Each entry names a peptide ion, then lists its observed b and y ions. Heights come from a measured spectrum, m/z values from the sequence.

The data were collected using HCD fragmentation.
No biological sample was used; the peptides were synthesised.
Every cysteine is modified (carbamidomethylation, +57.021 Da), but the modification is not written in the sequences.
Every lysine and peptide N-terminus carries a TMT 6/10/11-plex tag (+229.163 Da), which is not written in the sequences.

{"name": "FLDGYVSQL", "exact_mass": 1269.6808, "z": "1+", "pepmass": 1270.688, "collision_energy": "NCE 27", "mzs": [347.193, 377.239, 490.323, 605.350, 662.371, 825.434, 894.457, 924.503, 1011.535, 1139.593], "intensities": [2, 15, 19, 100, 14, 61, 3, 75, 26, 29], "ion": ["y3", "b1", "b2", "b3", "b4", "b5", "y8", "b6", "b7", "b8"]}

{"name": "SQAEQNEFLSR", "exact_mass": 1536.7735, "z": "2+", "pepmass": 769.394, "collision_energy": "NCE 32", "mzs": [175.119, 262.151, 317.202, 375.235, 445.261, 516.298, 522.303, 645.341, 651.346, 765.389, 773.399, 887.442, 893.448, 1016.485, 1022.490, 1093.527, 1163.553, 1221.586, 1276.637, 1363.669], "intensities": [61, 15, 41, 14, 36, 33, 63, 66, 10, 19, 43, 30, 46, 100, 29, 42, 49, 32, 29, 32], "ion": ["y1", "y2", "b1", "y3", "b2", "b3", "y4", "b4", "y5", "y6", "b5", "b6", "y7", "b7", "y8", "y9", "b8", "y10", "b9", "b10"]}

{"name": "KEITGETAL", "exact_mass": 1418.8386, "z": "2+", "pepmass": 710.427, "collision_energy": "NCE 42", "mzs": [132.102, 203.139, 304.187, 465.805, 494.316, 558.837, 587.428, 609.361, 644.879, 716.471, 829.555, 930.602, 987.624, 1116.667, 1217.714], "intensities": [18, 17, 1, 28, 42, 100, 11, 30, 4, 19, 7, 4, 6, 8, 2], "ion": ["y1", "y2", "y3", "b4++", "b5++", "b6++", "b1", "b7++", "b8++", "b2", "b3", "b4", "b5", "b6", "b7"]}